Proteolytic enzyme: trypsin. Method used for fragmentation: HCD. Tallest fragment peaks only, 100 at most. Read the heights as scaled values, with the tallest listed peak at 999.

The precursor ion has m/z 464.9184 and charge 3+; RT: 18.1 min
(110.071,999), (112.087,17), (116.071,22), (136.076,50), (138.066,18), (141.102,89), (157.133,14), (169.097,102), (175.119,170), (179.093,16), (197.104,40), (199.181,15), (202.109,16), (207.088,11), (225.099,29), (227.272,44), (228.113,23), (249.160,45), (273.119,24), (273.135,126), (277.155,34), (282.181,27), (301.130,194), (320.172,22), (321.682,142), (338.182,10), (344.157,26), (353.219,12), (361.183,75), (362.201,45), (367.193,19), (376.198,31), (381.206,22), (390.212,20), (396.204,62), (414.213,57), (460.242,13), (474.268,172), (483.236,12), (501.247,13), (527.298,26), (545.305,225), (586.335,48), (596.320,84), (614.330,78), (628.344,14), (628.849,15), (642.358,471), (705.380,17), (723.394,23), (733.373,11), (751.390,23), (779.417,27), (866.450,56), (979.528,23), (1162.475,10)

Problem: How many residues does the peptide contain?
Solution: Residue count: 12.

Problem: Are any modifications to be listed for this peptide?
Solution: No, none.

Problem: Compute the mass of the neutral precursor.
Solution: 1391.733 Da, which is the difference m/z − 1.00728 multiplied by 3.

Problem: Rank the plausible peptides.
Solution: HYLLSHPAIADR
Confidence: 99%

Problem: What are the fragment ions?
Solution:
immonium H	110.071
y6	642.358
y5	545.305
b2	301.130
y4	474.268
y1	175.119
y6^2	321.682
a2	273.135
int PA	169.097
int PA-CO	141.102
b5-H2O	596.320
b5	614.330
y3	361.183
b3-H2O	396.204
b3	414.213
y8	866.450
immonium Y	136.076
a5	586.335
int YL-CO	249.160
int SH-CO	197.104
int YL	277.155
b6^2	376.198
int SH	225.099
y7	779.417
int PAI	282.181
y3-NH3	344.157
b4	527.298
y2-NH3	273.119
a6	723.394
y9	979.528
b6	751.390
y7-H2O^2	381.206
int LSH-H2O	320.172
y7^2	390.212
b6-H2O^2	367.193
immonium R-NH3	112.087
y11^2 iso1	628.849
y11^2	628.344
b8^2	460.242
int PAIA	353.219
int SH-H2O	207.088
b6-H2O	733.373
int LSH	338.182

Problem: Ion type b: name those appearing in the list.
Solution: b2, b3, b4, b5, b6 and b8.

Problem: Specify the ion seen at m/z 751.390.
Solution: The ion b6 accounts for m/z 751.390: the first 6 residues (HYLLSH), charge 1+.

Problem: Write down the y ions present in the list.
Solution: y1, y3, y4, y5, y6, y7, y8, y9 and y11.

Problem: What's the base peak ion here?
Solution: For m/z 110.071, the assignment is immonium H: the immonium ion of histidine.